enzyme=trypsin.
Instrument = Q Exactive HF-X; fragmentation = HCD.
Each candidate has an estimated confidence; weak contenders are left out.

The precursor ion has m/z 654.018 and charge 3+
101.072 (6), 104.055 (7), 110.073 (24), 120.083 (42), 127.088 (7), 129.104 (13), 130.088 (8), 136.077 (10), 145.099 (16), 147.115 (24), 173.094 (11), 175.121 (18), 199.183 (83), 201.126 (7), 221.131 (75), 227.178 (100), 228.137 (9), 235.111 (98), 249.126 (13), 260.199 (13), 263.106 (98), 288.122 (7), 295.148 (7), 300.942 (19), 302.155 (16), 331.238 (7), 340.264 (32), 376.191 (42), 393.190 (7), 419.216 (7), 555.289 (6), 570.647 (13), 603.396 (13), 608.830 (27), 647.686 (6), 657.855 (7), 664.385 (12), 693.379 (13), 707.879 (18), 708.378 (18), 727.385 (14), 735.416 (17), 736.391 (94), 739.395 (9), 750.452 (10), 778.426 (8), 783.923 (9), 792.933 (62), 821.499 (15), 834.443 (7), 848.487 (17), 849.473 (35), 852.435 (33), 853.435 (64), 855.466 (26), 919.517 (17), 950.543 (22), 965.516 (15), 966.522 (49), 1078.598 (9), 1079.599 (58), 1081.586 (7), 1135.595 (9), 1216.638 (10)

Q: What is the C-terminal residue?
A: The residue is arginine (R).

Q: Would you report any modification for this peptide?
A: None to report.

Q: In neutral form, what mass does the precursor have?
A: The m/z less the proton mass (1.00728), all multiplied by 3, is 1959.032 Da.

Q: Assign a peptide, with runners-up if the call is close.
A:
- DFLLGPTHEEAFTTLIR [near certain, 99%]

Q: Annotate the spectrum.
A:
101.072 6 ?
104.055 7 ?
110.073 24 immonium H
120.083 42 immonium F
127.088 7 ?
129.104 13 ?
130.088 8 ?
136.077 10 ?
145.099 16 ?
147.115 24 ?
173.094 11 ?
175.121 18 y1
199.183 83 ?
201.126 7 ?
221.131 75 internal-FT-CO
227.178 100 ?
228.137 9 ?
235.111 98 a2
249.126 13 internal-FT
260.199 13 ?
263.106 98 b2
288.122 7 ?
295.148 7 ?
300.942 19 ?
302.155 16 ?
331.238 7 ?
340.264 32 ?
376.191 42 b3
393.190 7 internal-GPTH
419.216 7 ?
555.289 6 ?
570.647 13 ?
603.396 13 y5
608.830 27 y10^2
647.686 6 ?
657.855 7 ?
664.385 12 ?
693.379 13 ?
707.879 18 y12^2
708.378 18 y12^2+i
727.385 14 y13-H2O^2
735.416 17 ?
736.391 94 y13^2
739.395 9 ?
750.452 10 ?
778.426 8 ?
783.923 9 y14-H2O^2
792.933 62 y14^2
821.499 15 y7
834.443 7 ?
848.487 17 ?
849.473 35 y15^2
852.435 33 ?
853.435 64 ?
855.466 26 ?
919.517 17 ?
950.543 22 y8
965.516 15 ?
966.522 49 ?
1078.598 9 ?
1079.599 58 ?
1081.586 7 ?
1135.595 9 ?
1216.638 10 y10
Likely also present: LLLIDGSSIAFR, 2+, precursor 652.89. Ions: b2 227.178, b3 340.264, y8 852.435, y9 965.516, y10 1078.598